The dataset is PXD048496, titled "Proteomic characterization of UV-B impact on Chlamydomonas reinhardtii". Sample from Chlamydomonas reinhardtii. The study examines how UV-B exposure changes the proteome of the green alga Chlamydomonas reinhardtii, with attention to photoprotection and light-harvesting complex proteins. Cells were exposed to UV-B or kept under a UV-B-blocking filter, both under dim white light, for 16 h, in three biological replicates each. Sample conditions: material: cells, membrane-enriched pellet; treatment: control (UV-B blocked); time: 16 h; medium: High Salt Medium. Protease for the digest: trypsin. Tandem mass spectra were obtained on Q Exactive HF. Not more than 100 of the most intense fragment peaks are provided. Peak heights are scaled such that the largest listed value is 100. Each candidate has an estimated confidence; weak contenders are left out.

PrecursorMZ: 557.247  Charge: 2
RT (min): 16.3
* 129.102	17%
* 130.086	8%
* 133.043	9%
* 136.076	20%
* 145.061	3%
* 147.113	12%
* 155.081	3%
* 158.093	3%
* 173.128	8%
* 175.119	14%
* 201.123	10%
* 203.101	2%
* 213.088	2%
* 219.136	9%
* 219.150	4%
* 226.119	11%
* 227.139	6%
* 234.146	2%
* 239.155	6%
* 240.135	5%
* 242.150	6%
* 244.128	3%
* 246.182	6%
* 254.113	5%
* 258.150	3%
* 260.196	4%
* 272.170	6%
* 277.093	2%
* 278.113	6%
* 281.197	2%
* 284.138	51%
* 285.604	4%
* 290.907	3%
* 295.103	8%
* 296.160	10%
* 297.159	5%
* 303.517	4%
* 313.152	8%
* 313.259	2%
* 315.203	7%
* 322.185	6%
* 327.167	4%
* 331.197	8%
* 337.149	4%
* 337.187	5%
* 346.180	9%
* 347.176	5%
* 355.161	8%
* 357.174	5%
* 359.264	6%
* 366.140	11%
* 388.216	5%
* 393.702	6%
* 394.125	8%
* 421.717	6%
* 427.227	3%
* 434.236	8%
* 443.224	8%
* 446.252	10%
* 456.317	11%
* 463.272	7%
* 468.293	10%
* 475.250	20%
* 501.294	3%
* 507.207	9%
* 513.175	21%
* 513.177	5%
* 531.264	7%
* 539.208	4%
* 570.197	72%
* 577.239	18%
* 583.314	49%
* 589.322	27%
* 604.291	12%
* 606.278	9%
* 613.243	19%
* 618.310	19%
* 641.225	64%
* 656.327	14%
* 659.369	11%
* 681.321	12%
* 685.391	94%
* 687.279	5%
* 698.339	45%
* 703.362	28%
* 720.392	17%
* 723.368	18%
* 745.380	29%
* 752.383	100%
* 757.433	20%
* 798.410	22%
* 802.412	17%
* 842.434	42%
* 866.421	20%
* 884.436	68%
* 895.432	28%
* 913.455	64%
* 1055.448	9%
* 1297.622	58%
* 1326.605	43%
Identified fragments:
- y1, 147.113
- y2, 246.182
- y3, 359.264
- y5, 589.322
- y6, 752.383
- b2, 145.061
- y1-H2O, 129.102
- y1-NH3, 130.086
- immonium C(cam), 133.043
- immonium Y, 136.076
Peptide: GSGC[Carbamidomethyl]YDDLVK (prob. 90%)
PTMs: carbamidomethylation on C4
Calculated monoisotopic mass: 1112.4808 Da
Explained intensity: 13%
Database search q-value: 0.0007
Organism: Chlamydomonas reinhardtii